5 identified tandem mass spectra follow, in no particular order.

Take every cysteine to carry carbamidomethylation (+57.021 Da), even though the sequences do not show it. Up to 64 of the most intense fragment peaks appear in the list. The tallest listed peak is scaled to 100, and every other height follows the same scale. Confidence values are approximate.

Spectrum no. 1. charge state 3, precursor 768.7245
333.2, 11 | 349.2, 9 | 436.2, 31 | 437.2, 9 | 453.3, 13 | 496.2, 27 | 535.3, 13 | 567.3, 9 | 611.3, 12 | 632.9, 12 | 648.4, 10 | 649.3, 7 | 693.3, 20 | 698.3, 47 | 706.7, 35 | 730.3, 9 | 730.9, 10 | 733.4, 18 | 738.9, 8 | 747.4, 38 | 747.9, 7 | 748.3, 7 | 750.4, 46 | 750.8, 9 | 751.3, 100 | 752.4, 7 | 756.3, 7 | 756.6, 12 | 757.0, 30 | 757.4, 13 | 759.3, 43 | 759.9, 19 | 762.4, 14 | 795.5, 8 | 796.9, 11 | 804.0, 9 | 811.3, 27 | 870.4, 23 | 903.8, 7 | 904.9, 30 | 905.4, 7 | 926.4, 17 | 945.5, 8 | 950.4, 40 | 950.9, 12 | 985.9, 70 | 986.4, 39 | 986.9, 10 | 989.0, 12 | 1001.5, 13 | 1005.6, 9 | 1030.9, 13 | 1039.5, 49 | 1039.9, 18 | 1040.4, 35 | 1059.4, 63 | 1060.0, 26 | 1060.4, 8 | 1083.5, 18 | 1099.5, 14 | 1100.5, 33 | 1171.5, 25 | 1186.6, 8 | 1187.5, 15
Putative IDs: {"ILTGIKHELQMNDLSDYGTR": "99%"}
Peak labels: 1039.5: y18(2+), 698.3: y6, 986.4: b17(2+), 747.4: b13(2+), 706.7: y12(2+), 1040.4: y9, 904.9: b16(2+), 496.2: y4, 811.3: y7, 1171.5: y10, 926.4: y8, 632.9: b11(2+), 989.0: y17(2+), 611.3: y5, 333.2: y3, 1005.6: b9, 567.3: b10(2+), 804.0: b14(2+), 903.8: y15(2+)

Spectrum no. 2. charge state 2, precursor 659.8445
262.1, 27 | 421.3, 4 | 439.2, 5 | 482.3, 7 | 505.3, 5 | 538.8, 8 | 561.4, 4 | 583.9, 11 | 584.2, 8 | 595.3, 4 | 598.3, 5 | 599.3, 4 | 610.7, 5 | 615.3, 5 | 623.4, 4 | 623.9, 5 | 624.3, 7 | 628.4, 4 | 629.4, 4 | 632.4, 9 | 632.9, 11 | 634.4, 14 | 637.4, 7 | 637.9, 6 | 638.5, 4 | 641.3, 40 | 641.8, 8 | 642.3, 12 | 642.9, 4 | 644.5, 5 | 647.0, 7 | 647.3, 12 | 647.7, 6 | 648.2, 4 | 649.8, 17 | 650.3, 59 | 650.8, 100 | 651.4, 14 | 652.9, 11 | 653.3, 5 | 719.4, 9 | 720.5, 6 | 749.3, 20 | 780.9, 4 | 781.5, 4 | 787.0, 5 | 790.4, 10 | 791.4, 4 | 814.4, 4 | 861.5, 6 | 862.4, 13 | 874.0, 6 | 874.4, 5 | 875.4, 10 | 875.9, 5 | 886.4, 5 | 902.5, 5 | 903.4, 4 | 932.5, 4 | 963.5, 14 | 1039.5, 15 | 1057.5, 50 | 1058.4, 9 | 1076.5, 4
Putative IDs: {"ELLTLDEKDSR": "99%"}
Peak labels: 650.8: p-H2O(2+), 1057.5: b9, 262.1: y2, 749.3: y6, 1039.5: b9-H2O, 634.4: y5, 963.5: y8, 862.4: y7, 1058.4: b9+i, 538.8: y9(2+), 482.3: y8(2+), 439.2: b4-H2O, 505.3: y4, 1076.5: y9, 814.4: b7, 595.3: y10(2+)

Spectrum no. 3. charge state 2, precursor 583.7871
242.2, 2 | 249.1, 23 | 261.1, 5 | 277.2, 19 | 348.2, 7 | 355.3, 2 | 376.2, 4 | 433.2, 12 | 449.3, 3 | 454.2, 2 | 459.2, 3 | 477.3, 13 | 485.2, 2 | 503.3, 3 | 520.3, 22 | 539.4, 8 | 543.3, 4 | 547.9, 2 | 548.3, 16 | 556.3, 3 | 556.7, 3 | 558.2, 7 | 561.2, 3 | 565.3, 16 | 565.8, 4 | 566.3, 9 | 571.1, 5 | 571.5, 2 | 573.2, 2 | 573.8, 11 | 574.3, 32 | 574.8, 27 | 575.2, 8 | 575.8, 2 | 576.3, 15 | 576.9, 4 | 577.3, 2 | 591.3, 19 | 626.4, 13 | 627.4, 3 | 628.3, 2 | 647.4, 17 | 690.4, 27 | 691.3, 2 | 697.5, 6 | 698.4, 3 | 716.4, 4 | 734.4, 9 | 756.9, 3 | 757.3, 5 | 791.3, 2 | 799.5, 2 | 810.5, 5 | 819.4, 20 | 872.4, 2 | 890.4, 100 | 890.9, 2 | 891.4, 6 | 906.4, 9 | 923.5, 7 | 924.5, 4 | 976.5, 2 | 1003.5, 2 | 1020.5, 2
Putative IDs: {"YLAEVASGDNK": "99%"}
Peak labels: 890.4: y9, 574.8: p-H2O(2+), 690.4: y7, 249.1: a2, 520.3: y5, 819.4: y8, 591.3: y6, 277.2: b2, 647.4: b6, 548.3: a5, 576.3: b5, 477.3: b4, 433.2: y4, 906.4: b9, 734.4: b7, 348.2: b3, 558.2: b5-H2O, 261.1: y2, 716.4: b7-H2O, 376.2: y3, 459.2: b4-H2O, 503.3: y5-NH3, 449.3: a4, 573.2: y6-H2O, 691.3: y7+i, 872.4: y9-H2O, 1020.5: b10, 791.3: b8

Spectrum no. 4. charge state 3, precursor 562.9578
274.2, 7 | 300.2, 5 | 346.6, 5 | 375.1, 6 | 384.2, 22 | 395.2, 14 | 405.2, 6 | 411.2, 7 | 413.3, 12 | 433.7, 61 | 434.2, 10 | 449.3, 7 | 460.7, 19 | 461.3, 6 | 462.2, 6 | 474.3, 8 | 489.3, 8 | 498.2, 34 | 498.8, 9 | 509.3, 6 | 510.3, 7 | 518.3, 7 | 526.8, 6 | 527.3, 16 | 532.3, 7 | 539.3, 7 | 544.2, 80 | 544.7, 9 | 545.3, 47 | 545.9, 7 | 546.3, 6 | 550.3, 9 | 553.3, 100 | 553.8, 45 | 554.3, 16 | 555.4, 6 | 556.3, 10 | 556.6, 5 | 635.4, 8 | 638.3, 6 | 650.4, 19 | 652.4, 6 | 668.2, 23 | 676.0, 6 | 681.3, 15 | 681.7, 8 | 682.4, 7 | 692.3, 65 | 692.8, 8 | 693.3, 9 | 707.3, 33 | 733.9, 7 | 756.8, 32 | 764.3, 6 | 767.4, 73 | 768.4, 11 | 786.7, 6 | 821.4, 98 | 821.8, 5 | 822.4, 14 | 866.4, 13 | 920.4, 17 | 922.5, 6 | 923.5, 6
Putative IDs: {"HVVFGQVVEGM(ox)DVVR": "99%"}
Peak labels: 821.4: y7, 767.4: b7, 692.3: y6, 433.7: b8(2+), 498.2: b9(2+), 707.3: b13(2+), 756.8: b14(2+), 668.2: b6, 384.2: b7(2+), 650.4: b6-H2O, 460.7: y8(2+), 920.4: y8, 866.4: b8, 768.4: b7+i, 489.3: b9-H2O(2+), 635.4: y5, 510.3: y9(2+), 274.2: y2, 411.2: y7(2+), 526.8: b10(2+), 346.6: y6(2+)

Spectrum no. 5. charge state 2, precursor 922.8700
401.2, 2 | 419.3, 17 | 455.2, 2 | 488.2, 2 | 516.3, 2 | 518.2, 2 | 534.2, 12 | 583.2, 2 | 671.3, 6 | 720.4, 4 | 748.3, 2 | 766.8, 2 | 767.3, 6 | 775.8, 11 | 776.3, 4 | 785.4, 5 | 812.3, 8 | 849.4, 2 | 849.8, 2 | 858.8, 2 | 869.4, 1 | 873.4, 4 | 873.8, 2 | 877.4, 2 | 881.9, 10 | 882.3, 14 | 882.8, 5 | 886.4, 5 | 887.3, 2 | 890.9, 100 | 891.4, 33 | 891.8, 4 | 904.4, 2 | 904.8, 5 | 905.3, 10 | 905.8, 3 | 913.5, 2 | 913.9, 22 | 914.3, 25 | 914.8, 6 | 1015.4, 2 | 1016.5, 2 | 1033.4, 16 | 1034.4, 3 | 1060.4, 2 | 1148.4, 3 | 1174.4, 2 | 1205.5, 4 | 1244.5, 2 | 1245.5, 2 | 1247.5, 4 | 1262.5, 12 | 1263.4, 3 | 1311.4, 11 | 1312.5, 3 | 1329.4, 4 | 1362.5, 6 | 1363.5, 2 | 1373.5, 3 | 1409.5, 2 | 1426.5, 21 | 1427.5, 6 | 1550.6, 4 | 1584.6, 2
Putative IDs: {"FM(ox)CQGGDFTNHDGTGGK": "99%"}
Peak labels: 913.9: p-H2O(2+), 1426.5: b12, 419.3: y5, 1033.4: y10, 1262.5: y13, 534.2: y6, 775.8: y15(2+), 1311.4: b11, 812.3: b7, 1427.5: b12+i, 671.3: y7, 767.3: y8-H2O, 886.4: y9, 785.4: y8, 1205.5: y12, 1550.6: y15, 1263.4: y13+i, 1373.5: y14-NH3, 1034.4: y10+i, 1312.5: b11+i, 1148.4: y11, 887.3: y9+i, 1245.5: y13-NH3, 849.4: y16(2+), 1244.5: y13-H2O, 1015.4: y10-H2O, 583.2: b4, 1174.4: b10, 1060.4: b9, 1409.5: b12-NH3, 1584.6: b14

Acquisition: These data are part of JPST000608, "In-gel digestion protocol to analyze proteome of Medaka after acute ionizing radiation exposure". Chloroform/methanol/water homogenization, SDS-PAGE, each lane cut into 10 sections, in-gel DTT/iodoacetamide reduction-alkylation and trypsin digestion; nanoLC C18 PepMap 90 min gradient, Orbitrap Fusion, ion-trap CID MS2 top-speed. Protease used: trypsin. MS2 resolution: low (0.5 m/z tolerance).